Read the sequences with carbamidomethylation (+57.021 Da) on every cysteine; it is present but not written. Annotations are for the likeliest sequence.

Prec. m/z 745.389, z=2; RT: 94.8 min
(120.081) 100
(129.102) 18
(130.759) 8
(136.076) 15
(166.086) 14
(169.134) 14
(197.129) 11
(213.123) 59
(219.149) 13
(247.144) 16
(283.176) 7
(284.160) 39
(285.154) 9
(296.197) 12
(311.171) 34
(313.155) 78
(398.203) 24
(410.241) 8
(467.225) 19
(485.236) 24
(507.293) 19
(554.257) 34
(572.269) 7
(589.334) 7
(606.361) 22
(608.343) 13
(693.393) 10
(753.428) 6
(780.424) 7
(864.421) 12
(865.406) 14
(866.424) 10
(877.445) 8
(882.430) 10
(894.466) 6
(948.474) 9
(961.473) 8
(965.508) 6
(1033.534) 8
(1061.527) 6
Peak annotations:
* 166.086 = y1+ +F
* 313.155 = y2+ +F
* 608.343 = y5+ +PVV
* 213.123 = b2+ +[Acetyl]-AV
* 284.160 = b3+ +A
* 398.203 = b4+ +N
* 485.236 = b5+ +S
* 572.269 = b6+ +S
* 882.430 = b9+ +PVN
* 467.225 = b5-H2O+
* 554.257 = b6-H2O+
* 864.421 = b9-H2O+
* 865.406 = b9-NH3+
* 961.473 = b10-H2O+
* 1061.527 = b11-NH3+
* 169.134 = internal-PV-CO
* 197.129 = internal-PV
* 219.149 = internal-VF-CO
* 247.144 = internal-VF
* 285.154 = internal-VAN
* 296.197 = internal-PVV
* 311.171 = internal-PVN
* 410.241 = internal-VNPV
* 507.293 = internal-PVNPV
* 606.361 = internal-PVNPVV
* 120.081 = imm(F)
First choice: [Acetyl]-AVANSSPVNPVVFF (prob. 0.99)
PTMs: acetylation on the N-terminus
Elemental formula: C70H104N16O20
Monoisotopic mass: 1488.7613 Da
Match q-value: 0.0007
Protein: Peptidyl-prolyl cis-trans isomerase H (PPIH, O43447)
Protein positions: 2-15
Observed mass: 1488.763 Da

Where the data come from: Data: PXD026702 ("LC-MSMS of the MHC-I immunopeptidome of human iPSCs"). In terms of species, the sample is from Homo sapiens. Sample conditions: strain: Fibro-iPSC; material: cells; treatment: untreated; extract: MHC class I immunoprecipitation (W6/32). A protease was not used on the sample before the peptides were measured. The mass spectrometer was Q Exactive HF.